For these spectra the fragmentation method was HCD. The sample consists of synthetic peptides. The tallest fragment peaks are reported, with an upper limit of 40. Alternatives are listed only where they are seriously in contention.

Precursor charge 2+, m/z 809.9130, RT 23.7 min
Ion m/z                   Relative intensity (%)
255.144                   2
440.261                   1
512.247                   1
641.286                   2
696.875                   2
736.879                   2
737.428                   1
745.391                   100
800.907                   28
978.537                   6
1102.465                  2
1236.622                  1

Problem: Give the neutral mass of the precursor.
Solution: 1617.811 Da [(m/z − 1.00728) × 2].

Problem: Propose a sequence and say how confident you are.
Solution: EPREEPGSPLSPAPR (99%)

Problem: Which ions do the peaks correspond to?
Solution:
* 440.261 = y4
* 737.428 = y7
* 978.537 = y10
* 1236.622 = y12
* 745.391 = y14^2
* 512.247 = b4
* 641.286 = b5
* 255.144 = y2-17
* 736.879 = y14-17^2
* 800.907 = precursor-18^2

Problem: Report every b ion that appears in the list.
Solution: b4 and b5.

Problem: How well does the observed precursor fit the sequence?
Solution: m/z (calc) = 809.9128; error = +0.2 ppm.

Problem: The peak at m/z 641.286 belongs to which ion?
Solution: Identity of m/z 641.286: b5 - the first 5 residues (EPREE), charge 1+.

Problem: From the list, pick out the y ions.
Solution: y4, y7, y10, y12 and y14.